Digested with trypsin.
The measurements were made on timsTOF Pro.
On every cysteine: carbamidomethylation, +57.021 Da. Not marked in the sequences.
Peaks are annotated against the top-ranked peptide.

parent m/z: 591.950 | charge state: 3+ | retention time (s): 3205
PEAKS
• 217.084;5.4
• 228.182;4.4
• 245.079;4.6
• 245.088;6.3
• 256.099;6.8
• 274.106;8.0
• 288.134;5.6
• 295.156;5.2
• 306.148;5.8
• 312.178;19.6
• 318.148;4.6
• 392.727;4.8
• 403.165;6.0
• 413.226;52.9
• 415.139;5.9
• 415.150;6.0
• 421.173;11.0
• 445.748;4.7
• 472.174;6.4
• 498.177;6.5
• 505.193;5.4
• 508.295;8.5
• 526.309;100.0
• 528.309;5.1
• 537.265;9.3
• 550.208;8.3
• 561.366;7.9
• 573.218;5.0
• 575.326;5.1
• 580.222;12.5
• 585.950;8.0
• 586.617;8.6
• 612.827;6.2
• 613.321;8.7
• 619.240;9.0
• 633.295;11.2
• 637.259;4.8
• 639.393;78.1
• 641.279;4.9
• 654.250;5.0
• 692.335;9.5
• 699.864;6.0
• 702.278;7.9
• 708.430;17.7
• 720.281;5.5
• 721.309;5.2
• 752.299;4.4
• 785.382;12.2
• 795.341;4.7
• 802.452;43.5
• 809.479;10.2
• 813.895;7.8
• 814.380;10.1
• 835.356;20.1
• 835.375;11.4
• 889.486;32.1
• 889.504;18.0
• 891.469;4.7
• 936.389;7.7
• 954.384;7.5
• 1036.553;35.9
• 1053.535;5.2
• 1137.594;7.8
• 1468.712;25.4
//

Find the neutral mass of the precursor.
1772.828 Da, calculated as (m/z − 1.00728) × 3.

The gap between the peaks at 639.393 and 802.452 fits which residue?
Gap: 163.059 | Match: tyrosine (Y) | Residue mass: 163.063

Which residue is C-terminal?
That is arginine (R).

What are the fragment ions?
{"312.178": "y2+", "413.226": "y3+", "526.309": "y4+", "639.393": "y5+", "802.452": "y6+", "889.486": "y7+", "1036.553": "y8+", "1137.594": "y9+", "612.827": "y10++", "1468.712": "y12+", "785.382": "y13++", "813.895": "y14++", "306.148": "b3+", "421.173": "b4+", "550.208": "b5+", "295.156": "y2-NH3+", "508.295": "y4-H2O+", "392.727": "y6-H2O++", "288.134": "b3-H2O+", "403.165": "b4-H2O+", "619.240": "b6-H2O+", "720.281": "b7-H2O+", "954.384": "b9-H2O+", "585.950": "precursor-H2O+++", "217.084": "int TD"}

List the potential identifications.
FGTDESTFSYILTHR
Posterior probability: 99%

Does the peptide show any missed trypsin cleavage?
No missed sites.

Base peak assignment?
The peak at m/z 526.309 comes from y4+, that is, the last 4 residues (LTHR), charge 1+.

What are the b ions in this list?
b3, b4 and b5.